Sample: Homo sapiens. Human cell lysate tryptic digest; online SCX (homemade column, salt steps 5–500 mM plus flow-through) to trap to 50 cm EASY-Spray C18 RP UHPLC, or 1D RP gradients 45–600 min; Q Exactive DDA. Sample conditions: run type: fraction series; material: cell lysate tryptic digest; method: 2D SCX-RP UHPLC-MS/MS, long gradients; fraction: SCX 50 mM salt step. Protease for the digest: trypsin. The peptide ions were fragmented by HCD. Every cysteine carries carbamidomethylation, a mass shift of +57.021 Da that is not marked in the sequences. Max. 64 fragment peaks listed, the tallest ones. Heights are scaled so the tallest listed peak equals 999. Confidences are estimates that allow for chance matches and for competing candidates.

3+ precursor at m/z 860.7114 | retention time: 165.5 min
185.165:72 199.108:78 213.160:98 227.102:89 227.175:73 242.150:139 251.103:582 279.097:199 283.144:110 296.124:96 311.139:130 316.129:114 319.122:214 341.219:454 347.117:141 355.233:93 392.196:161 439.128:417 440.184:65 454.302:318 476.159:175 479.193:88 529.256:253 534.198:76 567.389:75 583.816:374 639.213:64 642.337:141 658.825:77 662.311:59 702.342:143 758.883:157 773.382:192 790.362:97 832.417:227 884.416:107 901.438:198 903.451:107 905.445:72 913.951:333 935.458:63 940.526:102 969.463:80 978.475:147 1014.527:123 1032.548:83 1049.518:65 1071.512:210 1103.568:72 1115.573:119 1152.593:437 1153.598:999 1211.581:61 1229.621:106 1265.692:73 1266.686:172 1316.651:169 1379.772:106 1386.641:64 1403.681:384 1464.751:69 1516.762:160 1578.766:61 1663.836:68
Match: DYCWEYFLSSNTLQMLHNMK (confidence 0.90)
Molecular formula: C115H166N28O34S3 | Theoretical neutral mass: 2579.1283 Da | Precursor mass error: -6.2 ppm | Matched intensity: 57% | Protein: ATP-dependent DNA/RNA helicase DHX36 (DHX36, Q9H2U1) | Order taken from the database: D1-Y2, N18-K20
Annotation:
int. LQ	242.150
a2	251.103
b2	279.097
int. YF-CO	283.144
int. YF	311.139
int. WE	316.129
int. CW-CO	319.122
int. CW	347.117
y3	392.196
b3	439.128
int. EYF	440.184
int. CWE	476.159
int. WEY	479.193
y4	529.256
y5	642.337
y11++	658.825
y12++	702.342
y13++	758.883
y6	773.382
y14++	832.417
y7-NH3	884.416
y7	901.438
y15-NH3++	905.445
y15++	913.951
y16-H2O++	969.463
y16++	978.475
y8	1014.527
y17++	1071.512
y9	1115.573
y10	1229.621
y11	1316.651
y12-NH3	1386.641
y12	1403.681
y13	1516.762
y14	1663.836
Probably co-isolated: VLQIIPESMFTSLLK [z=2] - b2 213.160, b3 341.219, b4 454.302, b5 567.389, y10 1152.593